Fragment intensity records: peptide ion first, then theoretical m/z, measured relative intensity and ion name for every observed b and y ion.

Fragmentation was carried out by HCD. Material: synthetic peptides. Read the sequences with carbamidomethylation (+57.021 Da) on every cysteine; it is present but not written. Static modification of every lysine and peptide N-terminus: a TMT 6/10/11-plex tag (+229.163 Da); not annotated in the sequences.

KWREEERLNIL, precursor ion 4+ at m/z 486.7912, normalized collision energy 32
<pre>
567.326,100 <b9^3+>
132.102,79 <y1>
491.617,29 <b7^3+>
396.569,26 <b5^3+>
310.541,21 <b3^3+>
605.021,21 <b10^3+>
294.218,18 <b1^2+>
439.584,18 <b6^3+>
529.312,16 <b8^3+>
245.186,13 <y2>
353.555,11 <b4^3+>
465.308,11 <b3^2+>
757.457,11 <y6>
594.351,8 <b5^2+>
529.829,5 <b4^2+>
586.325,5 <y9^2+>
628.414,5 <y5>
658.872,5 <b6^2+>
679.365,5 <y10^2+>
886.499,5 <y7>
1015.542,5 <y8>
</pre>

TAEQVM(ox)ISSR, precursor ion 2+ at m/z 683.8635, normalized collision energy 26
<pre>
331.218,100 <b1>
531.298,98 <b3>
758.425,79 <b5>
1036.509,77 <y9>
905.460,71 <b6>
836.429,65 <y7>
175.119,62 <y1>
1018.544,62 <b7>
659.356,44 <b4>
965.472,40 <y8>
349.183,38 <y3>
402.255,38 <b2>
609.302,27 <y5>
708.371,25 <y6>
1105.576,25 <b8>
1192.608,25 <b9>
462.267,23 <y4>
262.151,19 <y2>
</pre>

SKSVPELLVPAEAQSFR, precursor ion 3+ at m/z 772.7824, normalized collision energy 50
<pre>
543.832,100 <b6^2+>
430.784,94 <b4^2+>
381.250,76 <b3^2+>
175.119,51 <y1>
761.492,43 <b3>
905.448,41 <y8>
369.182,40 <y6^2+>
608.315,33 <y5>
674.460,33 <b2>
860.561,27 <b4>
808.395,20 <y7>
1086.656,20 <b6>
337.734,19 <b2^2+>
317.202,17 <b1>
322.187,12 <y2>
600.374,11 <b7^2+>
737.358,11 <y6>
409.219,10 <y3>
479.310,10 <b5^2+>
537.278,8 <y4>
1004.516,7 <y9>
706.450,6 <b9^2+>
1117.600,3 <y10>
957.613,2 <b5>
1199.740,2 <b7>
1230.684,2 <y11>
1456.779,2 <y13>
656.916,1 <b8^2+>
</pre>

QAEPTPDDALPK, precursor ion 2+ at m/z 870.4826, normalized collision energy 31
<pre>
473.328,100 <y2>
558.308,71 <b3>
1182.657,45 <y9>
1267.637,37 <b10>
657.450,29 <y4>
1083.516,26 <b8>
358.229,23 <b1>
756.409,18 <b5>
984.556,18 <y7>
968.489,17 <b7>
1154.553,15 <b9>
429.266,14 <b2>
772.477,14 <y5>
1382.736,11 <y11>
586.413,8 <y3>
376.276,5 <y1>
1311.699,5 <y10>
655.361,2 <b4>
1085.604,1 <y8>
</pre>